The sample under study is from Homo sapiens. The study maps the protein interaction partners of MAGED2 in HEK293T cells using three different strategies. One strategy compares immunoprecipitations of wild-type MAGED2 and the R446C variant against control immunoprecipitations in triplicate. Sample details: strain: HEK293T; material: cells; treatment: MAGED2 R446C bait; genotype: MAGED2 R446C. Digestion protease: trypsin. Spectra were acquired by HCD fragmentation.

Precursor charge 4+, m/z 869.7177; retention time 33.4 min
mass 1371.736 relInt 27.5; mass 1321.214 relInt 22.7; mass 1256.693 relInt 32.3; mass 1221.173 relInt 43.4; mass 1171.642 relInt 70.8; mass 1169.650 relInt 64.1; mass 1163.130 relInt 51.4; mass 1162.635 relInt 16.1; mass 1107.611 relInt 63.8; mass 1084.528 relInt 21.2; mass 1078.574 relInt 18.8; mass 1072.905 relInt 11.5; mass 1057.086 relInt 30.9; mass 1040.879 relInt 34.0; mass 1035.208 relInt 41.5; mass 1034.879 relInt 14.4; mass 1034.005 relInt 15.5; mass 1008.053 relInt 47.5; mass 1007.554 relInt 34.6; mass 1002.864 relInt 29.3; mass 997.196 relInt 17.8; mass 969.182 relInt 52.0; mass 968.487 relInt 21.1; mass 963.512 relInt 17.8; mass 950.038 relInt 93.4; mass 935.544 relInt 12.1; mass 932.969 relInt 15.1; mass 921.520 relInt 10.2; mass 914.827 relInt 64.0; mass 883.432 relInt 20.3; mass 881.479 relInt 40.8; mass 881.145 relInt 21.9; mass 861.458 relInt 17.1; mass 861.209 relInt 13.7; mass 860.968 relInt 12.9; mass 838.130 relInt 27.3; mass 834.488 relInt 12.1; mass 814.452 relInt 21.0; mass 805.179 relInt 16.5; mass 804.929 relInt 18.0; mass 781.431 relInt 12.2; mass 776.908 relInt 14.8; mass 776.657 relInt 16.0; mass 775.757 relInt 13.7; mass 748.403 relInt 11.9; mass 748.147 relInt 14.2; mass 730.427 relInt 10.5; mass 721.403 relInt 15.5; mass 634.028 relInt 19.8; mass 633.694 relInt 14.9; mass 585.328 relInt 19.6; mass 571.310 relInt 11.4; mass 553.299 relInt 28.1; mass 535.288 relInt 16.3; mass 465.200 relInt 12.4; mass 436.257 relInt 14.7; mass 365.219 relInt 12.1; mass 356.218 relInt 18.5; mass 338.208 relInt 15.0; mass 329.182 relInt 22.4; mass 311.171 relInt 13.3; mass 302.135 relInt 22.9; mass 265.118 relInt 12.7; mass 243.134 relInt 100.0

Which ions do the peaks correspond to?
y(3) +FAK	365.219
y(4) +A	436.257
y(6) +WV	721.403
y(7) +L	834.488
y(8) +T	935.544
y(10) +PH	1169.650
y(10)++	585.328
y(17)++	950.038
y(17)+++	633.694
y(18)++ +D	1007.554
y(19)++ +V	1057.086
y(20)++ +T	1107.611
y(21)++ +Q	1171.642
y(21)+++	781.431
y(22)++ +V	1221.173
y(22)+++	814.452
y(23)++ +A	1256.693
y(23)+++	838.130
y(24)++ +E	1321.214
y(24)+++	881.145
y(25)++ +T	1371.736
y(25)+++	914.827
y(26)+++ +Y	969.182
y(27)+++ +T	1002.864
y(28)+++ +N	1040.879
y(29)+++ +I	1078.574
b(2) +EI	243.134
b(3) +I	356.218
b(5) +NT	571.310
y(21)-H2O++	1162.635
y(21)-NH3++	1163.130
b(3)-H2O	338.208
b(5)-H2O	553.299
int. TY	265.118
int. TEA	302.135
int. INT-H2O	311.171
int. INT	329.182
int. YTEA	465.200
y(17)+++ M+1	634.028
y(24)+++ M+1	881.479
y(18)++ M+1	1008.053

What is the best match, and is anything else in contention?
EIINTYTEAVQTVDPFKATGKPHTLWVAFAK
Reliability: near certain, 99%
Lower-ranked matches: n/a

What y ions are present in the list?
y3, y4, y6, y7, y8, y10, y17, y18, y19, y20, y21, y22, y23, y24, y25, y26, y27, y28 and y29.